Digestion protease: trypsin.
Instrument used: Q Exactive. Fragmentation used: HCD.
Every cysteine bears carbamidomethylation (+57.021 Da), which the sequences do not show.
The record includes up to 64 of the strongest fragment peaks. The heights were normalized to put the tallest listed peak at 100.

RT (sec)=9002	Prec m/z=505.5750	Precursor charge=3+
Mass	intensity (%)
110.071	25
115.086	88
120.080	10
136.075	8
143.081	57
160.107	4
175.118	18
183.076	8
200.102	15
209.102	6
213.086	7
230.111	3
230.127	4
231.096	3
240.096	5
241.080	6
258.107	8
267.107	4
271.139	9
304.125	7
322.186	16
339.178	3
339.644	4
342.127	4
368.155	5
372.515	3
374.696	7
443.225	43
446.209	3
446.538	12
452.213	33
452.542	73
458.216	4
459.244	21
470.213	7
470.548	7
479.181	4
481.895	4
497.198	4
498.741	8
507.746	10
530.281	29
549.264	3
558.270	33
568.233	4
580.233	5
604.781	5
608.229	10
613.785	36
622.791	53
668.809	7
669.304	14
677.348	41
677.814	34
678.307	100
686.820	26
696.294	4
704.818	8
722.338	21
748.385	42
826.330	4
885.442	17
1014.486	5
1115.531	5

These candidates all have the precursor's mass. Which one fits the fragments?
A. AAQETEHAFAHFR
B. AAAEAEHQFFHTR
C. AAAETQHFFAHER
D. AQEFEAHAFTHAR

The answer is A. The b and y ions that match come to 20 for A, 4 for B, 4 for C and 3 for D.

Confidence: 99%
Peak annotations: 110.071 -> imm. H | 115.086 -> a2 | 120.080 -> imm. F | 143.081 -> b2 | 175.118 -> y1 | 200.102 -> internal-AQ | 209.102 -> internal-HA | 213.086 -> internal-ET-H2O | 230.111 -> internal-QE-CO | 230.127 -> y3++ | 231.096 -> internal-ET | 240.096 -> internal-QE-H2O | 258.107 -> internal-QE | 267.107 -> internal-EH | 271.139 -> b3 | 322.186 -> y2 | 339.178 -> y5++ | 368.155 -> internal-TEH | 374.696 -> y6++ | 443.225 -> y7++ | 458.216 -> y11+++ | 459.244 -> y3 | 481.895 -> y12+++ | 497.198 -> internal-ETEH | 498.741 -> y8-H2O++ | 507.746 -> y8++ | 530.281 -> y4 | 549.264 -> y9-H2O++ | 558.270 -> y9++ | 613.785 -> y10-H2O++ | 622.791 -> y10++ | 677.348 -> y5 | 677.814 -> y11-H2O++ | 678.307 -> y11-NH3++ | 686.820 -> y11++ | 722.338 -> y12++ | 748.385 -> y6 | 885.442 -> y7 | 1014.486 -> y8 | 1115.531 -> y9